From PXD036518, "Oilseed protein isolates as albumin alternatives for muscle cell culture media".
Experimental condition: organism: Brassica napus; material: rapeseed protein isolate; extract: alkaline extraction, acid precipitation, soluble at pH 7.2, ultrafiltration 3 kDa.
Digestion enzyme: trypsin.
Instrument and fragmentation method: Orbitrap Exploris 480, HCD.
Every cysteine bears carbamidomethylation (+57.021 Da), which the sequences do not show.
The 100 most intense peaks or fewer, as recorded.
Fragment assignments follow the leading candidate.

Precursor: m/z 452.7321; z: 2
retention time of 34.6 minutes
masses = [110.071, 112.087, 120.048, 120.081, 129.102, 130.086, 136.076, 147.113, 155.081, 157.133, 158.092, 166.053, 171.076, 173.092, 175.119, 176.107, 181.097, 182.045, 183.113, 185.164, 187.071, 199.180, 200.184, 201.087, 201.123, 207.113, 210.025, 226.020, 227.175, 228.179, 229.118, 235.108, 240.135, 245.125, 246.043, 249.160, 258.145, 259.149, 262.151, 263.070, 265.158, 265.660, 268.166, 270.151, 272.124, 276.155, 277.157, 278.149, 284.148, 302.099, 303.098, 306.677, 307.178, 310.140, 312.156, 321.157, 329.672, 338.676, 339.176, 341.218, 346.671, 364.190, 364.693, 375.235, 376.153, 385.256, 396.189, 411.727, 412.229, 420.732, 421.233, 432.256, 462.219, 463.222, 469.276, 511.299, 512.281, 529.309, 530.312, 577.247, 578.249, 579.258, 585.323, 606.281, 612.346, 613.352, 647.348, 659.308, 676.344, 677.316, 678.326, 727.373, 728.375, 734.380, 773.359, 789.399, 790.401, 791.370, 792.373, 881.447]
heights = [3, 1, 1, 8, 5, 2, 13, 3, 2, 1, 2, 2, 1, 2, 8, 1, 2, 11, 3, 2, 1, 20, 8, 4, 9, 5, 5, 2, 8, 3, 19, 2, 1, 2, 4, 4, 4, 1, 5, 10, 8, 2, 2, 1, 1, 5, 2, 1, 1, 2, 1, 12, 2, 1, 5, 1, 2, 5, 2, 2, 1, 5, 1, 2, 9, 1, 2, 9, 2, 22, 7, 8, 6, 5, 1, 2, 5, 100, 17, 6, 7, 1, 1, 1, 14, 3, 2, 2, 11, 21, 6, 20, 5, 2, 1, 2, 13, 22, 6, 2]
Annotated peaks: 175.119 [y1]; 262.151 [y2]; 375.235 [y3]; 432.256 [y4]; 529.309 [y5]; 265.158 [y5^2]; 676.344 [y6]; 338.676 [y6^2]; 791.370 [y7]; 396.189 [y7^2]; 229.118 [b2]; 376.153 [b3]; 158.092 [y1-NH3]; 245.125 [y2-NH3]; 511.299 [y5-H2O]; 512.281 [y5-NH3]; 612.346 [y6-CH4SO]; 306.677 [y6-CH4SO^2]; 329.672 [y6-H2O^2]; 727.373 [y7-CH4SO]; 773.359 [y7-H2O]; 364.190 [y7-CH4SO^2]; 312.156 [b3-CH4SO]; 201.123 [a2]; 420.732 [precursor-CH4SO^2]; 155.081 [int PG]; 240.135 [int GLS-H2O]; 258.145 [int GLS]; 263.070 [int DM[Oxidation]]; 268.166 [int PGL]; 112.087 [imm R-NH3]; 259.149 [int GLS 13C]; 265.660 [y5^2 13C]; 307.178 [y6-CH4SO^2 13C]; 339.176 [y6^2 13C]; 364.693 [y7-CH4SO^2 13C]; 421.233 [precursor-CH4SO^2 13C]; 530.312 [y5 13C]; 613.352 [y6-CH4SO 13C]; 728.375 [y7-CH4SO 13C]; 792.373 [y7 13C]
Leading candidate: IDM[Oxidation]PGLSR - 99%
PTMs: oxidation on M3 | Formula: C37H65N11O13S | Explained intensity: 60% | Bond coverage: 7 of 7 | Stretches of unproven order: none